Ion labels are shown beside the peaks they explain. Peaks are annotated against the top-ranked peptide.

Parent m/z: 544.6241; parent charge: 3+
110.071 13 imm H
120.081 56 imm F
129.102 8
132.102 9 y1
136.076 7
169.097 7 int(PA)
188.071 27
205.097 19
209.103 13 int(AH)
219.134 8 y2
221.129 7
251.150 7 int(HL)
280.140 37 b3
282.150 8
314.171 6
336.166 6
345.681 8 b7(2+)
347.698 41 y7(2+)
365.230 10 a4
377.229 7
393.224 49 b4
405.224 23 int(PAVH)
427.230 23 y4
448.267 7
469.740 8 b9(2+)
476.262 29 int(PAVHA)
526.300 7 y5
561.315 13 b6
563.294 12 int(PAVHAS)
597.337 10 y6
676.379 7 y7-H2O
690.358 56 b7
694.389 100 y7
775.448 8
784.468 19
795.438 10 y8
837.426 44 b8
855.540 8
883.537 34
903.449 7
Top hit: AAHLPAEFTPAVHASL
How sure: confident
Modified residues: none
Theoretical neutral mass: 1630.8467 Da
Precursor mass error: +2.3 ppm
Share of listed intensity explained: 77%
Bonds covered: 11 of 15
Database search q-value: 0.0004
Protein: Hemoglobin subunit alpha (HBA1, P69905)
Residues: 111-126
Species: Homo sapiens
Neutral mass: 1630.850 Da

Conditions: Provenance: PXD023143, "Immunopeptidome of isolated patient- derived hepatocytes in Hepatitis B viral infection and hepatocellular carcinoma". The sample was prepared from Homo sapiens. Conditions of this sample: extract: HLA-I bound peptides (immunoprecipitation). Digestion: none; peptides measured without protease treatment. Tandem mass spectra were obtained on Orbitrap Fusion Lumos by means of HCD fragmentation.